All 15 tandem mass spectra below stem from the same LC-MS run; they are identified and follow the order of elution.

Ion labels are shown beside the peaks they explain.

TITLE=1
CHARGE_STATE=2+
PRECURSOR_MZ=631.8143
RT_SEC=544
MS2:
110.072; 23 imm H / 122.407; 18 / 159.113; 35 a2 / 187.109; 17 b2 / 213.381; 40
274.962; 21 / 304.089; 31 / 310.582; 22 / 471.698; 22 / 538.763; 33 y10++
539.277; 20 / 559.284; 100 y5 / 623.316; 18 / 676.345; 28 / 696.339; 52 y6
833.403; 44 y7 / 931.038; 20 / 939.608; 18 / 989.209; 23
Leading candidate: SVATAHHPETGR - 90%

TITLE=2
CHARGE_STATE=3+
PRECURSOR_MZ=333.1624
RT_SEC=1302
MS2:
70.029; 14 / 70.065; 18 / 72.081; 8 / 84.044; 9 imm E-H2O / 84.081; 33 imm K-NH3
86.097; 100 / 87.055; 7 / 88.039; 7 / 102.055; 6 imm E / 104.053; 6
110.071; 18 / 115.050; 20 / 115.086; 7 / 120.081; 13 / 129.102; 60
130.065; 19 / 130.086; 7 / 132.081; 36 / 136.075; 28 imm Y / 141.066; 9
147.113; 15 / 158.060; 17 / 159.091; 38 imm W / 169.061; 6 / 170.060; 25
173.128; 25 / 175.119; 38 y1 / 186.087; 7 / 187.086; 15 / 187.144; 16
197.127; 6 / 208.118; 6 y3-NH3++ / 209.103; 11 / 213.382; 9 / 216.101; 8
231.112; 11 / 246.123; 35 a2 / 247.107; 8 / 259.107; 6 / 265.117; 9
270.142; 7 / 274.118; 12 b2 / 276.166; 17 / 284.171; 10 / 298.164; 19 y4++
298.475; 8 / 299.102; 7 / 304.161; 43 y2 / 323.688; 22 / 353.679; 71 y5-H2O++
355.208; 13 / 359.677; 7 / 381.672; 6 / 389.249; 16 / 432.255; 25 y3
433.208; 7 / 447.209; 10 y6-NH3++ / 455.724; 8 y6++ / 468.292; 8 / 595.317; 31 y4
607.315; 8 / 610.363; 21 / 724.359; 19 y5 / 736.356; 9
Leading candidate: SWEYKER - 99%

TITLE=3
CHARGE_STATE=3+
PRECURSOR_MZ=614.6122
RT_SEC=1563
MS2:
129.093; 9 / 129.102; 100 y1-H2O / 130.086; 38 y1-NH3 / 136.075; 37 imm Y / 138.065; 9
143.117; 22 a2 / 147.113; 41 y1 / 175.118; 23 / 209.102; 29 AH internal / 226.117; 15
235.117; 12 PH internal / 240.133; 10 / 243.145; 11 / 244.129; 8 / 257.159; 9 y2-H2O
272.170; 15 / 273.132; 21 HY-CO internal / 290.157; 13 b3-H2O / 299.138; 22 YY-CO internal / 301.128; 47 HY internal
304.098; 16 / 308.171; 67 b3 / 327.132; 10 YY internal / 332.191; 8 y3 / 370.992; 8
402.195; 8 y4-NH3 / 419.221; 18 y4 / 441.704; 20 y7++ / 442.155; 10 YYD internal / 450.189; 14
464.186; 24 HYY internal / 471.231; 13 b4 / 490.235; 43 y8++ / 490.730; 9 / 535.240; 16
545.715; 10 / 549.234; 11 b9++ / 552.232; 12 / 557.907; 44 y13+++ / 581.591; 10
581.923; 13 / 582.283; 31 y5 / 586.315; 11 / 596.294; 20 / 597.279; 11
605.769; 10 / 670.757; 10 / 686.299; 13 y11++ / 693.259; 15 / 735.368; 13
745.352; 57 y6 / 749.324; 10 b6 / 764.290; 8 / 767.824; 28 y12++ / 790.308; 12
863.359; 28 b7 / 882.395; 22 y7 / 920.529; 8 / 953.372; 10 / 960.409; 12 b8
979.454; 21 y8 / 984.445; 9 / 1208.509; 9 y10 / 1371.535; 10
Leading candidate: VAHYYDNPHYYSGQK - 99%

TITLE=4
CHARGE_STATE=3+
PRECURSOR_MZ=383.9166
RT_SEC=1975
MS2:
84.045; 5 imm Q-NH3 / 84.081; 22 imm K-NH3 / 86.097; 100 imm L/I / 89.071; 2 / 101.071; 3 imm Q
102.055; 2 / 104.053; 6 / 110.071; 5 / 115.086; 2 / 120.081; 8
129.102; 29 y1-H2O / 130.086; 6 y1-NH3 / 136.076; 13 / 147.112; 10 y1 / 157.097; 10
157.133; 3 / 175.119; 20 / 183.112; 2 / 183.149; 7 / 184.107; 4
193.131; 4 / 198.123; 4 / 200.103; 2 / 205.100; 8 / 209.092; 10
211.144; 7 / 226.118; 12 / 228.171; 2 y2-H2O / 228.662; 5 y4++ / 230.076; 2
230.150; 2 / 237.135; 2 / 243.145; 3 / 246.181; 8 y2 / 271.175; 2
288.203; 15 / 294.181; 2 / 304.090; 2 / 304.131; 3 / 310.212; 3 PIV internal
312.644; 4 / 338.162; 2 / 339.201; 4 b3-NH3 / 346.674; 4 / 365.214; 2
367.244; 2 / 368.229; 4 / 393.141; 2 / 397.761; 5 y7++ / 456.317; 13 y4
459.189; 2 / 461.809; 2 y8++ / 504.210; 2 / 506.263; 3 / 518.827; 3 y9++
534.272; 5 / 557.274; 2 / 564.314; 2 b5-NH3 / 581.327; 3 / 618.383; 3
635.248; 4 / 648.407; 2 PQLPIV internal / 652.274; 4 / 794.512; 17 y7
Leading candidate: LNKPQLPIVK - 99%

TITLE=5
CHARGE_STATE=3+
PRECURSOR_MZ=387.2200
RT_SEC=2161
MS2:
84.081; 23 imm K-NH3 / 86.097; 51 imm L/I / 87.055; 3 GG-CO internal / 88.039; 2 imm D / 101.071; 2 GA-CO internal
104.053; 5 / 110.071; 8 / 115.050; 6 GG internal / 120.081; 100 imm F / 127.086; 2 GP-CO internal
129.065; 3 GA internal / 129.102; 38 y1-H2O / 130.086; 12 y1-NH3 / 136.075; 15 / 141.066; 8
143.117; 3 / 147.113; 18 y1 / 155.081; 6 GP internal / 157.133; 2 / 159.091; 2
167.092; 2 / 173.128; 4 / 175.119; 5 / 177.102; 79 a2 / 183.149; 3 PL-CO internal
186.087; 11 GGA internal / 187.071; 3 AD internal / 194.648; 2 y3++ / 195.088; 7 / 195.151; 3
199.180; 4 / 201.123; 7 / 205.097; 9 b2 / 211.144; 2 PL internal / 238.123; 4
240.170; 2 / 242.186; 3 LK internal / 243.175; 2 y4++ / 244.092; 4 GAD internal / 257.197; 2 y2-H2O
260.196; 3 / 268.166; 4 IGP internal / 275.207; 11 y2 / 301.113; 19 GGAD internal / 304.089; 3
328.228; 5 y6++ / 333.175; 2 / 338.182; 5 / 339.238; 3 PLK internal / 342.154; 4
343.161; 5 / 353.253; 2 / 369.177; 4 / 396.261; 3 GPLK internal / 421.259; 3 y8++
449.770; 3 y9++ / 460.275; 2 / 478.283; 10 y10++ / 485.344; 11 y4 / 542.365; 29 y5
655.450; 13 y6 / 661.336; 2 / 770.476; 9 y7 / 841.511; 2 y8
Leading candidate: GFGGADIGPLKK - 99%

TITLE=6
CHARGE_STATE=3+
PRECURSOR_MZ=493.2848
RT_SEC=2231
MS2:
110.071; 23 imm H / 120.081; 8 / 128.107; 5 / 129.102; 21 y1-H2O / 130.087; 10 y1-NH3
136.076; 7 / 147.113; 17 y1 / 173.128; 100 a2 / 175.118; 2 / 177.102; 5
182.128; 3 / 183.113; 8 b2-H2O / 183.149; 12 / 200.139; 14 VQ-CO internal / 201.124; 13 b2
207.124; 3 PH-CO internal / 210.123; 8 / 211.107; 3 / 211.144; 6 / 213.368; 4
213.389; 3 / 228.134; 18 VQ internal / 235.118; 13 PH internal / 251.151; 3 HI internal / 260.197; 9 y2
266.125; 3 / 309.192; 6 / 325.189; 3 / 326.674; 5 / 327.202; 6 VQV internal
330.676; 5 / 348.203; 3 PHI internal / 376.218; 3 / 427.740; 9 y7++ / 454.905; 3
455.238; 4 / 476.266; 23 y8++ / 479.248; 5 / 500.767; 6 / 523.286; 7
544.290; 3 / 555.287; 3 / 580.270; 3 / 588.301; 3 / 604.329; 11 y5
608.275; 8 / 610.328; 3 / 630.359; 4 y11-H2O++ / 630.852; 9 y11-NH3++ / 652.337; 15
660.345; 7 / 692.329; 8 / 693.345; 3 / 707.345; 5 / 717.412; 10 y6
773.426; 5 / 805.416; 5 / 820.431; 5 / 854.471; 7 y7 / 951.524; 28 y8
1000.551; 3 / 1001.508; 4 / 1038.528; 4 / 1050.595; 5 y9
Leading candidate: TVQVVPHITNEIK - 99%
Another precursor seems to contribute: HQDVAGVIHFAASK, charge 3, m/z 493.93; its peaks: b2 266.13, y4 376.22, y5 523.29, b6 608.28, y6 660.35, b7 707.35, y7 773.43, b8 820.43, y10 1000.55

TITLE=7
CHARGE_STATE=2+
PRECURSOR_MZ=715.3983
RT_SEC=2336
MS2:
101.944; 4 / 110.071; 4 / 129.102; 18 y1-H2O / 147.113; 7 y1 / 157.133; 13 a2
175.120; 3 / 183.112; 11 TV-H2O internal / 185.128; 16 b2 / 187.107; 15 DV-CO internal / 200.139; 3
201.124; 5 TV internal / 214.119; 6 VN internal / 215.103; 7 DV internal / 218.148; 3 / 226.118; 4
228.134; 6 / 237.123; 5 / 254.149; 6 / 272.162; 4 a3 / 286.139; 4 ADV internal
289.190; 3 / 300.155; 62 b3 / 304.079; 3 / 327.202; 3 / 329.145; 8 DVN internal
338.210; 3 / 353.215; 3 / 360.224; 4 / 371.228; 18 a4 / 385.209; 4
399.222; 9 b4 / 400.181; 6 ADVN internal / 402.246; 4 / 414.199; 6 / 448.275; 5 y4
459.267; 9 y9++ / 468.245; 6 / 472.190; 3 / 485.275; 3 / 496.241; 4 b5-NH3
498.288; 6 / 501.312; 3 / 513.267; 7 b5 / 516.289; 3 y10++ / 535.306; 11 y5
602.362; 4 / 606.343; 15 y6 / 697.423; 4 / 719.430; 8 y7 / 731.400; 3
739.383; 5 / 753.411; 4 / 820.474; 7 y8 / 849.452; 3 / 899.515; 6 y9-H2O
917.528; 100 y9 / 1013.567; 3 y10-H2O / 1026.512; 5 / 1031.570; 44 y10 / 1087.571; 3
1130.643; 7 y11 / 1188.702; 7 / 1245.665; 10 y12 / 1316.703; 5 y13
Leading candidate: IADVNPTLASTTVK - 99%

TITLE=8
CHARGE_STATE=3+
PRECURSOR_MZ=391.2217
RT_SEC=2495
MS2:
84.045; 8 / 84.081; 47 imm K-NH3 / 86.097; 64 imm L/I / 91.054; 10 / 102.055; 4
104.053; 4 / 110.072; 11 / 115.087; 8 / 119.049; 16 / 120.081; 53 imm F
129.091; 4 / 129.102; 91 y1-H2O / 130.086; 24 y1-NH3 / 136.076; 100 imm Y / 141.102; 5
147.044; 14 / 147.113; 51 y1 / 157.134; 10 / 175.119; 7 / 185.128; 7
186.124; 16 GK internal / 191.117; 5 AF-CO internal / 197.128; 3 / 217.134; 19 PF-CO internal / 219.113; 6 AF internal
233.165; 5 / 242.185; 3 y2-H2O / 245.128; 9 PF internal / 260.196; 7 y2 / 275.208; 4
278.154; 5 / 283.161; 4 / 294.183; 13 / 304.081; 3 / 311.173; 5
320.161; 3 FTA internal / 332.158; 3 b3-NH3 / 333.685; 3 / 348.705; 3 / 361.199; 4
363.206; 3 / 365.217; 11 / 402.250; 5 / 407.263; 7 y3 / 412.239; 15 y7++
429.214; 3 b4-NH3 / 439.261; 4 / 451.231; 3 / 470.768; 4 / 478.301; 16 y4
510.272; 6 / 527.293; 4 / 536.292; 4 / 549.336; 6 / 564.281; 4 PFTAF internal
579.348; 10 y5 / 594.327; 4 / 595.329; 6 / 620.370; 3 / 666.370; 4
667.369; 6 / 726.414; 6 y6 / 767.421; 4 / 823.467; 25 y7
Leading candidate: YGKPFTAFIK - 99%

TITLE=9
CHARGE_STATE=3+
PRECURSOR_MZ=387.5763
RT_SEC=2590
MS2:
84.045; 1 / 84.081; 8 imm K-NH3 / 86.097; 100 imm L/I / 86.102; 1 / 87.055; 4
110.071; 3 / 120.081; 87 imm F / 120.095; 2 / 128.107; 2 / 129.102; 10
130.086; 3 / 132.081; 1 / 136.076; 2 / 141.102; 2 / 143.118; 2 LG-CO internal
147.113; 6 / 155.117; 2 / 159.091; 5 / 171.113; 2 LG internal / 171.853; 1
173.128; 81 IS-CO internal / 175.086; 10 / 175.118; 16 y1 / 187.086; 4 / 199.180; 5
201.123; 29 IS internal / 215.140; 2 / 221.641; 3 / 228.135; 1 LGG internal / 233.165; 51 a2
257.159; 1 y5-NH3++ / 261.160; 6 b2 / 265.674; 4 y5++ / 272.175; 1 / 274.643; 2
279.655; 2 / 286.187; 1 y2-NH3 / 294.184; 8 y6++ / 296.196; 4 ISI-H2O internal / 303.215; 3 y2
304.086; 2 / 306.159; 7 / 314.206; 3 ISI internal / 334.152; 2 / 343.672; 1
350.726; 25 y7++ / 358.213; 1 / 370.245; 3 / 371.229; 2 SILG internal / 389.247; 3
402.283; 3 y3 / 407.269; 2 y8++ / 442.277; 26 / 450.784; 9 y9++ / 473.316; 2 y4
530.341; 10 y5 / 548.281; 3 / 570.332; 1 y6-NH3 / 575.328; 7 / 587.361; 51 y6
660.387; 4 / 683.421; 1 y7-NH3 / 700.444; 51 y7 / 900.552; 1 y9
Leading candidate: FISILGGAVKR - 99%

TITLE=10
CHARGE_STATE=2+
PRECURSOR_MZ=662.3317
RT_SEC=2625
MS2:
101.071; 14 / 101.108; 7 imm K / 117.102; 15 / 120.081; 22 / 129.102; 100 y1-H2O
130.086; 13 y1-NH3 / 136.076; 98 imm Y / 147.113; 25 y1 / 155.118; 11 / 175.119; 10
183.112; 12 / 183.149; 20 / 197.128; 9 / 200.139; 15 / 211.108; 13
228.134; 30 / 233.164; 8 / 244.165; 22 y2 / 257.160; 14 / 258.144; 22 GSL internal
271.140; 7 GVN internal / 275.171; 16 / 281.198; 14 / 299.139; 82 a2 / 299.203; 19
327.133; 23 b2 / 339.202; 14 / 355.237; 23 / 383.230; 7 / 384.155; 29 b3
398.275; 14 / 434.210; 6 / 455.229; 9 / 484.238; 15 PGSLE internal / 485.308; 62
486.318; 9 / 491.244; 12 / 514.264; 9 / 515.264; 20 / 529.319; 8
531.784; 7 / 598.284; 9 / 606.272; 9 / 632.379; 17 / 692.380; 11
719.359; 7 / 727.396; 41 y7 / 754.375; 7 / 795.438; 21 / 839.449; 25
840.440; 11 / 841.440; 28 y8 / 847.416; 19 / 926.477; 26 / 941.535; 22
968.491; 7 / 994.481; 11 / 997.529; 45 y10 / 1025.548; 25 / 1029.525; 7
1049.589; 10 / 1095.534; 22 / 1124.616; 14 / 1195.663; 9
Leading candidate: YYGVNPGSLEPK - 99%
Another precursor seems to contribute: KAVVMYFPIQK, charge 2, m/z 662.38; its peaks: b2 200.14, y2 275.17, b4 398.28, y4 485.31, b5 529.32, y5 632.38, b6 692.38, y6 795.44, b7 839.45, y7 926.48, y8 1025.55, b9 1049.59, y9 1124.62

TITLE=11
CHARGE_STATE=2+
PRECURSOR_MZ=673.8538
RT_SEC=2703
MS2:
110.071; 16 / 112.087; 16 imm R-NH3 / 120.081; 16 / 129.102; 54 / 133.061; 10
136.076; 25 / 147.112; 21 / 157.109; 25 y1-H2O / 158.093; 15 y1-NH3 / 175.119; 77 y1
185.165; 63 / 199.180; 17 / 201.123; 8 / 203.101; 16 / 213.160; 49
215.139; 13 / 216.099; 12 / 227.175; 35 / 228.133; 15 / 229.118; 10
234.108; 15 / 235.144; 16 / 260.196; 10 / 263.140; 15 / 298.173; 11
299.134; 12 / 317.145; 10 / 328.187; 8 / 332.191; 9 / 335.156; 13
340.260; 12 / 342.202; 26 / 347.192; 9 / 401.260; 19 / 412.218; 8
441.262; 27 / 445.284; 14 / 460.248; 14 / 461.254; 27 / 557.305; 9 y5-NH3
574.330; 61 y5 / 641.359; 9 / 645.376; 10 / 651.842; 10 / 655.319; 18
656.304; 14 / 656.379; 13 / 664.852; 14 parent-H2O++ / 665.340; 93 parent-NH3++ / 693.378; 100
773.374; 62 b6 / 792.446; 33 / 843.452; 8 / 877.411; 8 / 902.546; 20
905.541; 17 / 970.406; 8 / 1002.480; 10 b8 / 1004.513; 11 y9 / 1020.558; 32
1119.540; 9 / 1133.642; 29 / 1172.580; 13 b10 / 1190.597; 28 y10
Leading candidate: RWMIADQTLGR - 99%
Another precursor seems to contribute: VIIDIVPNHVAR, charge 2, m/z 673.40; its peaks: b2 213.16, y6 693.38, y7 792.45, y9 1020.56, y10 1133.64

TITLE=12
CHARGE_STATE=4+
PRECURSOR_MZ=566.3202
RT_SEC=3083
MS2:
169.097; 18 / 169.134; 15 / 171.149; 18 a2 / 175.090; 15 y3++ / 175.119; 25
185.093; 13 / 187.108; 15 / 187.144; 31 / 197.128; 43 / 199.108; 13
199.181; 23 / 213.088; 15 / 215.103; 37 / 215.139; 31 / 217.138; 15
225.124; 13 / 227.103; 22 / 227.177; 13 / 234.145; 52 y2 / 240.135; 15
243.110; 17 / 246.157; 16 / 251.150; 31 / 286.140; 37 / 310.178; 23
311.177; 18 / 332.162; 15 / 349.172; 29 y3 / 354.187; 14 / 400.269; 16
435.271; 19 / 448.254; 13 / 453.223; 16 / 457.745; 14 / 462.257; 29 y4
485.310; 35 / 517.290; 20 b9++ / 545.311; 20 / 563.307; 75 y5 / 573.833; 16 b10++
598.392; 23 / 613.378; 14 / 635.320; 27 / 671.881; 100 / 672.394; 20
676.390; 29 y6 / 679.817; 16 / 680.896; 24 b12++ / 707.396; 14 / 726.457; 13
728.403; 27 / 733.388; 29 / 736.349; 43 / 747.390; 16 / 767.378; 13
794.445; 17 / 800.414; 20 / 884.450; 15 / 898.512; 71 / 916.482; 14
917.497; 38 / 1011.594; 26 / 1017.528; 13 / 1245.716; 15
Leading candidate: VVKETIEPHLLTPEITIDSK - 90%
Another precursor seems to contribute: VDAAPSFLGIDNVPRK, charge 3, m/z 566.98; its peaks: b2 215.10, b3 286.14, y3 400.27, y5 613.38, y6 728.40, y8 898.51, y9 1011.59

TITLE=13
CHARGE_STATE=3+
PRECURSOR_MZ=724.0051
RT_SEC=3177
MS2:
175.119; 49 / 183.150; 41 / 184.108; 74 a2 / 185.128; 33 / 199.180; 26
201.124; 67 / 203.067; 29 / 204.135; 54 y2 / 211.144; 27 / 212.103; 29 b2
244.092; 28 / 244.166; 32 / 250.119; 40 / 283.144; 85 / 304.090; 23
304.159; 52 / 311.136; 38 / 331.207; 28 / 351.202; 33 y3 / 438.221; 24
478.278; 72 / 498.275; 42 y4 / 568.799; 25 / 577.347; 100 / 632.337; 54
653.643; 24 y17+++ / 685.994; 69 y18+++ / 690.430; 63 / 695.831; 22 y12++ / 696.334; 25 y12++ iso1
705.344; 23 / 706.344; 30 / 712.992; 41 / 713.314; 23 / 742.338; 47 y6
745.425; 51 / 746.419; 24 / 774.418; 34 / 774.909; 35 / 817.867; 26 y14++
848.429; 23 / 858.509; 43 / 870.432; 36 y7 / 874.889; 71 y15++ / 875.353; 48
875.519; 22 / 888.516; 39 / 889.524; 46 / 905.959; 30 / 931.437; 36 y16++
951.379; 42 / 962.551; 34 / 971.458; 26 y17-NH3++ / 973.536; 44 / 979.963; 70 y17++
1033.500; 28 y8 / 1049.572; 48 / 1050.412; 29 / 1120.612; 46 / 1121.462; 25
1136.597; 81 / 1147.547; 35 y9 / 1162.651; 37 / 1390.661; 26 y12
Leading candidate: NPPLNEDGSVNYKEDFFGK - 99%

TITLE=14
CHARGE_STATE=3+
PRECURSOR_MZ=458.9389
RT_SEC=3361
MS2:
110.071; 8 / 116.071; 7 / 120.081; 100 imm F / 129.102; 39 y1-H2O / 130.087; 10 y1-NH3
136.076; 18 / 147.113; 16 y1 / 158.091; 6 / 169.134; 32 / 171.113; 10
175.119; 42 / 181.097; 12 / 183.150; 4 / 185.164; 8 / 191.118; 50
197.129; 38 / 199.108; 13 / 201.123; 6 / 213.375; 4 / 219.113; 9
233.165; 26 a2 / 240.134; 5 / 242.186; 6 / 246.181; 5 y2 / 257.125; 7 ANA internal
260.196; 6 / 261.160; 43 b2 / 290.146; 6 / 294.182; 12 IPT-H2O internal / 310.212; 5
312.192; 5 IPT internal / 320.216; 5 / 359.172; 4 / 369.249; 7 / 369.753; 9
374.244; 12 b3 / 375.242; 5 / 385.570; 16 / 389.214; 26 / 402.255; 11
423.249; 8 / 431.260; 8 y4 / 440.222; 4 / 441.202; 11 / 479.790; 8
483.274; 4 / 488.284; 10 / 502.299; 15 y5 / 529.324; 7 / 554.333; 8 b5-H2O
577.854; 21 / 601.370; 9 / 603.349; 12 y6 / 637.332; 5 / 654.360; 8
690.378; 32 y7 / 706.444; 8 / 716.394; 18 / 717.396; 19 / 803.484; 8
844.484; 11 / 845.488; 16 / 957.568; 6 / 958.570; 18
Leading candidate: LFIPTISTANAVK - 99%
Another precursor seems to contribute: AFPVIKDLVVDR, charge 3, m/z 457.94; its peaks: y1 175.12, b2 219.11, y2 290.15, y3 389.21, y4 488.28, y5 601.37, y6 716.39, y7 844.48, y8 957.57

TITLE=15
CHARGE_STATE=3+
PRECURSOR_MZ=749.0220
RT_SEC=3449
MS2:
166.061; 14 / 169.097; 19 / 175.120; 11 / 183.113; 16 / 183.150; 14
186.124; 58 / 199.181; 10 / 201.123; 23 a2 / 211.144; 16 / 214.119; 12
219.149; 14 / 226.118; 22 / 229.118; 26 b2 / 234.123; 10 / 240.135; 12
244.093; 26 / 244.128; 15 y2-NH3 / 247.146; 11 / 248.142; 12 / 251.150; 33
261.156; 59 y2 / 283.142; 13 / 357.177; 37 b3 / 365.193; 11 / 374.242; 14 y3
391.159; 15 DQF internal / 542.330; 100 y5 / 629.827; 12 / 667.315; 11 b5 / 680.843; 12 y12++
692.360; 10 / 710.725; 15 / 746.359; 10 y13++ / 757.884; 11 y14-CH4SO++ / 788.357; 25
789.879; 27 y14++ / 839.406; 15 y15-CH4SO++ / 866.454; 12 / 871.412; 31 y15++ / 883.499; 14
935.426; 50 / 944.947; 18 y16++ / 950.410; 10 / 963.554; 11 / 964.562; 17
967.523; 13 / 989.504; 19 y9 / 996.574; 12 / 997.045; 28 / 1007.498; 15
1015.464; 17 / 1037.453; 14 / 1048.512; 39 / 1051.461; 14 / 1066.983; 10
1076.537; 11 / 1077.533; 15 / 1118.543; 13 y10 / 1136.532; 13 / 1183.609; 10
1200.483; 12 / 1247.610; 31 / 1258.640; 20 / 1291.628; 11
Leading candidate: IDQFYSMIEEGM(+15.99)KDPAINK - 99%

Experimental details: Sample source (organism): Maribacter sp. MAR_2009_72. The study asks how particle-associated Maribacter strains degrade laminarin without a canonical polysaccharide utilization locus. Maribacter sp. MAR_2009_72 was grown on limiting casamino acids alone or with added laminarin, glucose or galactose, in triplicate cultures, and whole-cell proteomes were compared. Sample details: strain: MAR_2009_72 (DSM 29384); material: cells; medium: HaHa_100V with 0.3 g/L casamino acids; treatment: galactose; dose: 2 g/L; time: harvest at OD600 0.25. Proteins were subjected to digestion with trypsin. These are HCD spectra acquired on Q Exactive HF.